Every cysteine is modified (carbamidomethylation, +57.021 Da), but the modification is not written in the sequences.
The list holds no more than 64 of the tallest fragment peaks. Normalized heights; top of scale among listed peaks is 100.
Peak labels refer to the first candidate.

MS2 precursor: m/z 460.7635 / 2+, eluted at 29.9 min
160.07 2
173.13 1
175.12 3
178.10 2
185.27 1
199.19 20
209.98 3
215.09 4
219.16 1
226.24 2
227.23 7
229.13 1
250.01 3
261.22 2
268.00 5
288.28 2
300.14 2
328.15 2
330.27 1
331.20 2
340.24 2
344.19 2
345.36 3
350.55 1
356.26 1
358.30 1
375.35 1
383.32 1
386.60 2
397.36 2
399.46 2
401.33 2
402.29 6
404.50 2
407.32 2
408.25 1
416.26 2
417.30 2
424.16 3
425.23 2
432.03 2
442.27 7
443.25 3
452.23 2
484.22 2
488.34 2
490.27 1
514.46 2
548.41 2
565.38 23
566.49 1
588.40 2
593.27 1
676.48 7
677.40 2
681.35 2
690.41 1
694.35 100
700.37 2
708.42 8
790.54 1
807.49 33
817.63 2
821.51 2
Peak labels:
y1 +R	175.12
y2 +L	288.28
y3 +N	402.29
y4 +Y	565.38
y5 +E	694.35
y6 +L	807.49
y6++	404.50
b2 +LL	227.23
y5-H2O	676.48
a2	199.19
y4 M+1	566.49
Candidate: LLEYNLR
Confidence: confident, 99%
Also possible: none in contention
Modified residues: none
Molecular formula: C42H69N11O12
Theoretical neutral mass: 919.5127 Da
Precursor mass error: -0.3 ppm
Share of listed intensity explained: 64%
Backbone bonds with an ion: 6 of 6
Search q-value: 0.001
Stretches of unproven order: none

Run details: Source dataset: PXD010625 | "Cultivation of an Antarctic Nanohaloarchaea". Cell pellet bead-beaten in RIPA buffer; proteins separated on 3-8% Tris-acetate gel, silver-stained, sliced by size range, reduced, alkylated, trypsin-digested in gel; nanoLC-MS/MS on Orbitrap Fusion Lumos. Sample conditions: run type: fraction series; organism: Candidatus Nanohaloarchaeum antarcticus with Halorubrum lacusprofundi (enrichment co-culture); material: cells (whole cell protein extract); extract: SDS-PAGE gel slice, in-gel trypsin digest; fraction: gel slice 175-315 kDa. The digestion used trypsin. The measurements were made on Orbitrap Fusion Lumos. MS2 resolution: low (0.5 m/z tolerance).